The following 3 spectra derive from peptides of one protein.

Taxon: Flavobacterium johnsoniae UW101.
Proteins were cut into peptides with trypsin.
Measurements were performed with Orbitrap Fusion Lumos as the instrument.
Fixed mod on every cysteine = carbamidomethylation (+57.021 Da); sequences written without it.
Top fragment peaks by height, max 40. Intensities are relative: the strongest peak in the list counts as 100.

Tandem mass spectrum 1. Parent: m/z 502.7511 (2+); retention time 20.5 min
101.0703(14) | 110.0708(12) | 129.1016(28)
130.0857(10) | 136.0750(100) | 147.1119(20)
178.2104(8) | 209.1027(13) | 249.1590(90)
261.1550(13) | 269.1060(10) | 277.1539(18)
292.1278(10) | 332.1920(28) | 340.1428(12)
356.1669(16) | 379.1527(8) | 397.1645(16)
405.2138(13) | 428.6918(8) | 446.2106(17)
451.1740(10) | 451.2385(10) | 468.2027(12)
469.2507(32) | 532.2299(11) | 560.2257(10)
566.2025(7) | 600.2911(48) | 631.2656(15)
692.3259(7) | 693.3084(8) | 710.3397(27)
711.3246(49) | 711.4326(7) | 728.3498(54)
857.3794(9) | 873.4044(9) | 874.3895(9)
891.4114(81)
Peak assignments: 147.11 y1 +K, 261.16 y2 +N, 332.19 y3 +A, 469.25 y4 +H, 600.29 y5 +M, 728.35 y6 +Q, 891.41 y7 +Y, 446.21 y7^2, 277.15 b2 +IY, 405.21 b3 +Q, 129.10 y1-18, 130.09 y1-17, 451.24 y4-18, 711.32 y6-17, 356.17 y6-17^2, 874.39 y7-17, 249.16 a2, 209.10 int HA, 269.11 int MH, 292.13 int YQ, 340.14 int MHA, 397.16 int QMH, 468.20 int QMHA, 560.23 int YQMH, 101.07 imm. Q, 110.07 imm. H, 136.08 imm. Y
Potential peptides:
1. IYQMHANK | 99%

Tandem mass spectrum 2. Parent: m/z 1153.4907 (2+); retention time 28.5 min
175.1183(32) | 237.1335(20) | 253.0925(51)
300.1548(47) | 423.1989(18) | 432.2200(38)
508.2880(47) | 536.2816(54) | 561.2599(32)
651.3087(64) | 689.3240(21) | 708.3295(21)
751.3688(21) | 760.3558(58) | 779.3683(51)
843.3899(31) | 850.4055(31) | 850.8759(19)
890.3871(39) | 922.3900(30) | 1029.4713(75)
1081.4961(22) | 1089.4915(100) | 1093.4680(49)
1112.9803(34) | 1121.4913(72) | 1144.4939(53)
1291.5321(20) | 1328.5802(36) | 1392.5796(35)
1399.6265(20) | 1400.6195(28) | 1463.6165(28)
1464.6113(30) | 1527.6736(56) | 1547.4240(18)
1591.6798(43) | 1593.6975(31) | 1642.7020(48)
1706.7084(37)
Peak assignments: 175.12 y1 +R, 432.22 y3 +QE, 561.26 y4 +E, 689.32 y5 +Q, 760.36 y6 +A, 1093.47 y8 +WM(ox), 300.15 b3 +IGE, 536.28 b5 +VH, 651.31 b6 +D, 708.33 b7 +G, 779.37 b8 +A, 850.41 b9 +A, 843.39 y7-64, 1029.47 y8-64, 1291.53 y10-64, 1392.58 y11-64, 1463.62 y12-64, 1591.68 y14-64, 1706.71 y15-64, 508.29 a5, 751.37 a8, 1121.49 p-64^2, 1144.49 p-18^2, 423.20 int GEVH, 1464.61 y12-64 13C
Potential peptides:
1. IGEVHDGAATM(ox)DWM(ox)AQEQER | 99%

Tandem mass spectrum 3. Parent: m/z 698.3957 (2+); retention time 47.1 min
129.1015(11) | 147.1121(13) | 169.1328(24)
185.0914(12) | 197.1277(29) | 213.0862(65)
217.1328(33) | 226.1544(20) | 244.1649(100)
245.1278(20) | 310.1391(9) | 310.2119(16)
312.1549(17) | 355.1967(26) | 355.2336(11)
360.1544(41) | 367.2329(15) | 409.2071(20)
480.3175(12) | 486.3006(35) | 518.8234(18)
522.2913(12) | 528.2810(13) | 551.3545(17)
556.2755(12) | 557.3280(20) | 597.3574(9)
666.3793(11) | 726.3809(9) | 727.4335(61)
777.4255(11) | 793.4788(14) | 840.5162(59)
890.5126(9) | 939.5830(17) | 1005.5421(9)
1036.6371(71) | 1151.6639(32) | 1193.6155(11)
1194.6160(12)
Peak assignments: 147.11 y1 +K, 244.16 y2 +P, 557.33 y5 +AIE, 727.43 y7 +GI, 840.52 y8 +I, 939.58 y9 +V, 1036.64 y10 +P, 518.82 y10^2, 1151.66 y11 +D, 245.13 b2 +FP, 360.15 b3 +D, 556.28 b5 +PV, 726.38 b7 +IG, 129.10 y1-18, 226.15 y2-18, 355.20 y3-18, 217.13 a2, 528.28 a5, 169.13 int PV-28, 185.09 int PD-28, 197.13 int PV, 213.09 int PD, 310.14 int PDP, 310.21 int PVI, 312.15 int DPV, 355.23 int IGIA, 367.23 int PVIG, 409.21 int PDPV, 480.32 int PVIGI, 522.29 int PDPVI, 551.35 int PVIGIA
Potential peptides:
1. FPDPVIGIAIEPK | 99%

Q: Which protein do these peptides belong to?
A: Elongation factor G (fusA, A5FMY3).

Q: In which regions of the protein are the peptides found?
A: IGEVHDGAATMDWMAQEQER (38-57), IYQMHANK (374-381), FPDPVIGIAIEPK (422-434).

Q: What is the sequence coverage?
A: covered=41; length=718 residues; coverage=6%